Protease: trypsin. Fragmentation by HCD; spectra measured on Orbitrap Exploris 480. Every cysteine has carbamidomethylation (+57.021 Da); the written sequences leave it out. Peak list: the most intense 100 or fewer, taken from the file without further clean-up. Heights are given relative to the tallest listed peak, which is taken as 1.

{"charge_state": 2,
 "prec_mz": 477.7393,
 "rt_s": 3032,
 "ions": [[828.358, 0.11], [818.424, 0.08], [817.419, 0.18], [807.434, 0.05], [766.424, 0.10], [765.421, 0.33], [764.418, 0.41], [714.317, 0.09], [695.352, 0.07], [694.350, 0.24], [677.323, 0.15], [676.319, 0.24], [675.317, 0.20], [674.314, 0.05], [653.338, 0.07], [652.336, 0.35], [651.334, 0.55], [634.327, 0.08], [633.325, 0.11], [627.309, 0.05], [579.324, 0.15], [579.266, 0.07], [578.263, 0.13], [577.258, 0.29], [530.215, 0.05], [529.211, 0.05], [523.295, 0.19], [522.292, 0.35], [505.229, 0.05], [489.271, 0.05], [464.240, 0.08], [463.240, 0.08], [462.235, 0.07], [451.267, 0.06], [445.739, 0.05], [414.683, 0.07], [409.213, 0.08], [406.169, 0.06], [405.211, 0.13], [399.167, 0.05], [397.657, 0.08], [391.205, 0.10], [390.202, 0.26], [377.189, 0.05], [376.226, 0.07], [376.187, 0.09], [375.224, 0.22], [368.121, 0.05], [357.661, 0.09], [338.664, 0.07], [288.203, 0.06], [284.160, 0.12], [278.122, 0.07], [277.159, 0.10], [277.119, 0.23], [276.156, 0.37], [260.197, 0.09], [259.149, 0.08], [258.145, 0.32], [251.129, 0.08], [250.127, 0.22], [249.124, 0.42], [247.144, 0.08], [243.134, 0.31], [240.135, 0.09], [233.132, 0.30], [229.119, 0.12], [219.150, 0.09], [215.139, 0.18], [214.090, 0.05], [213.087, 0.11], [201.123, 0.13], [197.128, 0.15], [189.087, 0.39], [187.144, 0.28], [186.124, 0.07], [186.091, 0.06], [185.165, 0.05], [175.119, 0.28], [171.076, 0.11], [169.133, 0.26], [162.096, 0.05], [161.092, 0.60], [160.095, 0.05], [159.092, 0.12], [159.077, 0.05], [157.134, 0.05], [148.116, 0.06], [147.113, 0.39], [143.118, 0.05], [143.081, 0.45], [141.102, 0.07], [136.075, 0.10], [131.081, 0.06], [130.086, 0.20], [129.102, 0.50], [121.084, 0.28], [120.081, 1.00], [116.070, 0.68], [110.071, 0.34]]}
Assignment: M[Oxidation]LDQYLR 0.90
Molecular formula: C41H67N11O13S
Backbone bonds with an ion: 6 of 6
Order not shown by the fragments: none
Identified fragments:
ion	m/z
a2	233.132
y1	175.119
y5	694.350
b2-CH4SO	197.128
y4	579.324
Imm-Y	136.075
y5 M+1	695.352
y2	288.203
y3	451.267
y6	807.434
prec-CH4SO²⁺	445.739